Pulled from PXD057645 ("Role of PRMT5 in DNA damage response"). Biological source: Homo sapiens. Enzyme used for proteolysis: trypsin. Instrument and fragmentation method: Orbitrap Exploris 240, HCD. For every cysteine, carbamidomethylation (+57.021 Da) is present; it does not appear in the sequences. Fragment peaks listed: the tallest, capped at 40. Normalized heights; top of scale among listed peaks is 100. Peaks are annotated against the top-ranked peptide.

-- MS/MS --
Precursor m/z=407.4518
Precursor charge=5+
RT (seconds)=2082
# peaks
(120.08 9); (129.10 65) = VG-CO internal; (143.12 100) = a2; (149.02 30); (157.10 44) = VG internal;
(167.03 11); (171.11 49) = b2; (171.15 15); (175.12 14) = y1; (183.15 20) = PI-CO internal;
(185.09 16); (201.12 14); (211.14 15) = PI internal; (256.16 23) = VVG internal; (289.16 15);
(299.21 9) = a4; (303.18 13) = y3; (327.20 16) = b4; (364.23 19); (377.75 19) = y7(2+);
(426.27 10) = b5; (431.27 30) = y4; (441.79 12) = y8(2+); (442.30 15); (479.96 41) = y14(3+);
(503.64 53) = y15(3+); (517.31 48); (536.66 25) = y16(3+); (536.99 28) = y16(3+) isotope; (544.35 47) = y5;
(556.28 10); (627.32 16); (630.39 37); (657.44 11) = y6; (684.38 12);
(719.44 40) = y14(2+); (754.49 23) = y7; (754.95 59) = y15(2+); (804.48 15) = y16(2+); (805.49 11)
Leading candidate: AVVGVVAGGGRIDKPILKAGR
Confidence: 0.99
Also possible: none in contention
Molecular formula: C90H161N29O24 | Error: -2.1 ppm | Matched intensity: 74% | Backbone bonds with an ion: 12 of 20 | From protein: Large ribosomal subunit protein uL2 (RPL8, P62917) | Protein positions: 164-184 | Taxon: Homo sapiens | Stretches of unproven order: A1-V2, V3-G4, G8-D13, A19-G20